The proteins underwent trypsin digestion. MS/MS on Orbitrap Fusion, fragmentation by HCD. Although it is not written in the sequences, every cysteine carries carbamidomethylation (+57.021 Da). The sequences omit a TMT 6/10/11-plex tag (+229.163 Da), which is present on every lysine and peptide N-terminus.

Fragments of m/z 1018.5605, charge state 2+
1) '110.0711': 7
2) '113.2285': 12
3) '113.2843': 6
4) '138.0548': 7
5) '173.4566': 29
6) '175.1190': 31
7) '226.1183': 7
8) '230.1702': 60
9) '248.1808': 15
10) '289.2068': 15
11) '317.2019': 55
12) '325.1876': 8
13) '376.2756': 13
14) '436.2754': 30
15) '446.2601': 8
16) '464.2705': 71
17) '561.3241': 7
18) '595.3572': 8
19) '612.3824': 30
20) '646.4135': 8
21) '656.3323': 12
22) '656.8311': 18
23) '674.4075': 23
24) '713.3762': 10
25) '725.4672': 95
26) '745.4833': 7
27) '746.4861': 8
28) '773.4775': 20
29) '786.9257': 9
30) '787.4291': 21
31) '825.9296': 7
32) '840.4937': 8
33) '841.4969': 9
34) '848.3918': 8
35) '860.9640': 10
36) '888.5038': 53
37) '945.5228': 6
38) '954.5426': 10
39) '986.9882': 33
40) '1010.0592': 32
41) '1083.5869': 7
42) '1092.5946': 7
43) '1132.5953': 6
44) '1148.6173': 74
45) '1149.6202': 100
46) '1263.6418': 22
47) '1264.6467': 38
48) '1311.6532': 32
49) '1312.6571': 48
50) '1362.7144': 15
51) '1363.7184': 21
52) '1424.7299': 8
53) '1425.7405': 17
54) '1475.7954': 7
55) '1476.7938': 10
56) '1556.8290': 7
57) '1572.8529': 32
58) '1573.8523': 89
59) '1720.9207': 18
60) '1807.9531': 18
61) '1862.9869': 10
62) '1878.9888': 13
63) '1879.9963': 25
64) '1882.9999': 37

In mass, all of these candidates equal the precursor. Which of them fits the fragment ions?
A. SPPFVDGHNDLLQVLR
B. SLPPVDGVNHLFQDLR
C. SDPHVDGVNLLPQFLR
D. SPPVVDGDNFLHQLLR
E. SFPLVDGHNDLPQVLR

The answer is E. The number of matched b and y ions is 2 for A, 2 for B, 4 for C, 2 for D and 21 for E.

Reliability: 99%
Fragment annotation: {"y1+ +R": 175.1190, "y5+": 612.3824, "y6+ +L": 725.4672, "y7+ +D": 840.4937, "y8+ +N": 954.5426, "y10+ +GH": 1148.6173, "y11+ +D": 1263.6418, "y12+ +V": 1362.7144, "y13+ +L": 1475.7954, "y14+ +P": 1572.8529, "y14++": 786.9257, "b1+ +S": 317.2019, "b2+ +F": 464.2705, "b3+ +P": 561.3241, "b4+ +L": 674.4075, "b5+ +V": 773.4775, "b6+ +D": 888.5038, "b7+ +G": 945.5228, "b10+ +HND": 1311.6532, "b10++": 656.3323, "b11+ +L": 1424.7299, "y5-NH3+": 595.3572, "b2-H2O+": 446.2601, "a1+": 289.2068, "a2+": 436.2754, "a4+": 646.4135, "a5+": 745.4833, "int(PQ)": 226.1183, "int(PQV)": 325.1876, "imm(H)": 110.0711, "cleaved tag": 230.1702, "b10++ iso1": 656.8311, "y10+ iso1": 1149.6202, "b10+ iso1": 1312.6571, "y12+ iso1": 1363.7184, "y13+ iso1": 1476.7938}